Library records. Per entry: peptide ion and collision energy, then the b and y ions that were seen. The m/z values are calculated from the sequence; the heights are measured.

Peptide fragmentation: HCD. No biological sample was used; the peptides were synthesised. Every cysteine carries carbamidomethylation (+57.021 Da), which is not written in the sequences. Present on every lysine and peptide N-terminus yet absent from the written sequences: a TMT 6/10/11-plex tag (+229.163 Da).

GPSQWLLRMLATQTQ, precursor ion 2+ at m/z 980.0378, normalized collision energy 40
#1 147.076:52 [y1+]
#2 248.124:43 [y2+]
#3 287.192:65 [b1+]
#4 471.276:22 [b3+]
#5 584.345:38 [b8++]
#6 599.335:100 [b4+]
#7 649.866:17 [b9++]
#8 706.408:15 [b10++]
#9 741.926:16 [b11++]
#10 785.414:82 [b5+]
#11 792.450:9 [b12++]
#12 856.479:19 [b13++]
#13 898.498:66 [b6+]
#14 948.493:10 [y8+]
#15 1011.582:31 [b7+]
#16 1360.741:14 [y11+]
#17 1672.884:11 [y14+]

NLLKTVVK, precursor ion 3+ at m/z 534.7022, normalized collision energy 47
#1 344.213:100 [b1+]
#2 376.276:68 [y1+]
#3 457.297:66 [b2+]
#4 464.323:19 [b4++]
#5 475.344:46 [y2+]
#6 514.847:24 [b5++]
#7 516.863:6 [y5++]
#8 564.381:12 [b6++]
#9 570.381:40 [b3+]
#10 573.405:6 [y6++]
#11 574.413:20 [y3+]
#12 613.915:2 [b7++]
#13 629.947:5 [y7++]
#14 675.460:25 [y4+]
#15 927.639:3 [b4+]

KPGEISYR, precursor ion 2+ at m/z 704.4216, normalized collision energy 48
#1 175.119:100 [y1+]
#2 338.182:17 [y2+]
#3 425.214:16 [y3+]
#4 435.776:59 [b4++]
#5 492.318:9 [b5++]
#6 535.834:6 [b6++]
#7 538.298:43 [y4+]
#8 587.428:54 [b1+]
#9 724.362:4 [y6+]
#10 821.415:51 [y7+]
#11 870.545:17 [b4+]
#12 983.629:4 [b5+]

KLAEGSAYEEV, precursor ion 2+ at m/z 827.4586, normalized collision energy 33
#1 118.086:4 [y1+]
#2 247.129:3 [y2+]
#3 376.171:2 [y3+]
#4 479.310:5 [b5++]
#5 522.826:25 [b6++]
#6 539.235:2 [y4+]
#7 558.345:68 [b7++]
#8 587.428:7 [b1+]
#9 639.877:54 [b8++]
#10 700.512:4 [b2+]
#11 704.398:100 [b9++]
#12 768.919:76 [b10++]
#13 771.549:5 [b3+]
#14 900.592:6 [b4+]
#15 957.613:2 [b5+]
#16 1044.645:7 [b6+]
#17 1115.682:12 [b7+]
#18 1278.746:7 [b8+]
#19 1407.788:5 [b9+]

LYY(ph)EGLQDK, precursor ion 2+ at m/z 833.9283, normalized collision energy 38
#1 343.254:61 [b1+]
#2 376.276:100 [y1+]
#3 491.303:21 [y2+]
#4 506.318:30 [b2+]
#5 619.361:15 [y3+]
#6 732.445:5 [y4+]
#7 749.347:14 [b3+]
#8 789.467:23 [y5+]
#9 878.390:13 [b4+]
#10 918.509:10 [y6+]
#11 935.411:9 [b5+]
#12 1048.495:6 [b6+]
#13 1161.539:5 [y7+]
#14 1176.554:4 [b7+]
#15 1291.581:11 [b8+]
#16 1324.602:6 [y8+]

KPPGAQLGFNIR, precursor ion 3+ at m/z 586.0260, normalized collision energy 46
#1 175.119:100 [y1+]
#2 288.203:21 [y2+]
#3 294.218:39 [b1++]
#4 342.744:18 [b2++]
#5 402.246:12 [y3+]
#6 419.781:41 [b4++]
#7 424.243:6 [y7++]
#8 455.300:46 [b5++]
#9 519.329:96 [b6++]
#10 536.799:9 [y10++]
#11 549.314:10 [y4+]
#12 575.871:18 [b7++]
#13 585.325:6 [y11++]
#14 587.428:74 [b1+]
#15 604.382:36 [b8++]
#16 606.336:55 [y5+]
#17 677.916:3 [b9++]
#18 684.481:3 [b2+]
#19 719.420:34 [y6+]
#20 847.478:17 [y7+]
#21 909.592:8 [b5+]
#22 918.516:13 [y8+]
#23 975.537:39 [y9+]
#24 1037.651:5 [b6+]
#25 1072.590:46 [y10+]
#26 1169.643:58 [y11+]
#27 1207.756:3 [b8+]

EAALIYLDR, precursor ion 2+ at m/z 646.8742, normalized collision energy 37
#1 175.119:100 [y1+]
#2 290.146:5 [y2+]
#3 359.213:26 [b1+]
#4 403.230:5 [y3+]
#5 430.250:18 [b2+]
#6 501.287:39 [b3+]
#7 566.293:10 [y4+]
#8 614.371:76 [b4+]
#9 679.377:7 [y5+]
#10 727.455:67 [b5+]
#11 792.461:7 [y6+]
#12 863.499:12 [y7+]
#13 890.518:26 [b6+]
#14 934.536:30 [y8+]
#15 1003.603:4 [b7+]
#16 1118.630:21 [b8+]

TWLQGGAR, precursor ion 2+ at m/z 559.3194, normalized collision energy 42
#1 175.119:100 [y1+]
#2 246.156:6 [y2+]
#3 301.174:2 [y6++]
#4 303.178:8 [y3+]
#5 331.218:77 [b1+]
#6 360.199:24 [y4+]
#7 488.258:24 [y5+]
#8 517.297:80 [b2+]
#9 601.342:29 [y6+]
#10 630.381:51 [b3+]
#11 758.440:19 [b4+]
#12 787.421:36 [y7+]
#13 815.461:10 [b5+]
#14 872.483:20 [b6+]

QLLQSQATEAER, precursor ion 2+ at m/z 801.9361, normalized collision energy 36
#1 175.119:59 [y1+]
#2 304.162:6 [y2+]
#3 358.229:100 [b1+]
#4 375.199:37 [y3+]
#5 471.313:70 [b2+]
#6 504.241:5 [y4+]
#7 584.397:57 [b3+]
#8 605.289:8 [y5+]
#9 676.326:11 [y6+]
#10 712.456:45 [b4+]
#11 799.488:20 [b5+]
#12 804.385:11 [y7+]
#13 891.417:43 [y8+]
#14 927.546:24 [b6+]
#15 998.583:19 [b7+]
#16 1019.475:46 [y9+]
#17 1099.631:9 [b8+]
#18 1132.559:60 [y10+]
#19 1228.673:18 [b9+]
#20 1245.643:61 [y11+]
#21 1299.711:9 [b10+]
#22 1428.753:20 [b11+]

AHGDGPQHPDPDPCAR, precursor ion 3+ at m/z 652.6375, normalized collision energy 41
#1 175.119:8 [y1+]
#2 219.637:2 [b2++]
#3 246.156:3 [y2+]
#4 301.207:8 [b1+]
#5 305.661:5 [b4++]
#6 334.172:11 [b5++]
#7 382.698:12 [b6++]
#8 406.187:1 [y3+]
#9 438.266:9 [b2+]
#10 446.727:3 [b7++]
#11 495.288:4 [b3+]
#12 503.239:100 [y4+]
#13 515.257:2 [b8++]
#14 610.315:25 [b4+]
#15 618.266:1 [y5+]
#16 621.297:1 [b10++]
#17 667.336:16 [b5+]
#18 715.319:26 [y6+]
#19 764.389:2 [b6+]
#20 830.346:2 [y7+]
#21 892.447:17 [b7+]
#22 927.399:6 [y8+]
#23 1029.506:2 [b8+]

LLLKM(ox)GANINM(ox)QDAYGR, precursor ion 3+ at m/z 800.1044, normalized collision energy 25
#1 175.119:10 [y1+]
#2 232.140:8 [y2+]
#3 343.254:24 [b1+]
#4 395.204:6 [y3+]
#5 456.338:18 [b2+]
#6 463.844:16 [b4++]
#7 466.241:100 [y4+]
#8 537.362:20 [b5++]
#9 569.422:14 [b3+]
#10 581.268:12 [y5+]
#11 601.391:27 [b7++]
#12 658.412:33 [b8++]
#13 709.326:4 [y6+]
#14 714.954:39 [b9++]
#15 771.976:16 [b10++]
#16 845.493:12 [b11++]
#17 909.523:6 [b12++]
#18 915.445:12 [y14++]
#19 967.036:92 [b13++]
#20 970.405:18 [y8+]
#21 971.987:8 [y15++]
#22 1002.555:20 [b14++]
#23 1028.530:24 [y16++]
#24 1083.489:12 [y9+]
#25 1084.086:12 [b15++]
#26 1112.597:10 [b16++]
#27 1197.532:12 [y10+]

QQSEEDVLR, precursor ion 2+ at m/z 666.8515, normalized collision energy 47
#1 175.119:100 [y1+]
#2 288.203:12 [y2+]
#3 358.229:36 [b1+]
#4 387.271:54 [y3+]
#5 486.287:20 [b2+]
#6 502.298:9 [y4+]
#7 573.319:9 [b3+]
#8 631.341:4 [y5+]
#9 702.362:10 [b4+]
#10 760.384:1 [y6+]
#11 831.405:5 [b5+]
#12 847.416:3 [y7+]
#13 946.432:26 [b6+]
#14 975.474:1 [y8+]

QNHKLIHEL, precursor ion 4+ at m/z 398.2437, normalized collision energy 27
#1 132.102:21 [y1+]
#2 261.145:3 [y2+]
#3 305.169:32 [b3++]
#4 322.868:73 [b4+++]
#5 358.229:10 [b1+]
#6 360.562:66 [b5+++]
#7 373.568:11 [y7+++]
#8 443.943:77 [b7+++]
#9 472.272:39 [b2+]
#10 483.798:22 [b4++]
#11 486.958:41 [b8+++]
#12 491.318:23 [y6++]
#13 511.287:5 [y4+]
#14 540.340:54 [b5++]
#15 559.848:3 [y7++]
#16 596.882:100 [b6++]
#17 624.372:17 [y5+]
#18 665.411:3 [b7++]

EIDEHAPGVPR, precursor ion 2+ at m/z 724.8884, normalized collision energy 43
#1 175.119:32 [y1+]
#2 272.172:54 [y2+]
#3 359.213:80 [b1+]
#4 371.240:6 [y3+]
#5 427.216:54 [b5++]
#6 428.262:4 [y4+]
#7 462.735:17 [b6++]
#8 472.297:17 [b2+]
#9 511.261:2 [b7++]
#10 525.314:56 [y5+]
#11 539.772:8 [b8++]
#12 587.324:100 [b3+]
#13 596.352:19 [y6+]
#14 716.366:84 [b4+]
#15 733.410:32 [y7+]
#16 853.425:30 [b5+]
#17 862.453:33 [y8+]
#18 924.462:13 [b6+]
#19 977.480:7 [y9+]
#20 1078.537:2 [b8+]
#21 1090.564:6 [y10+]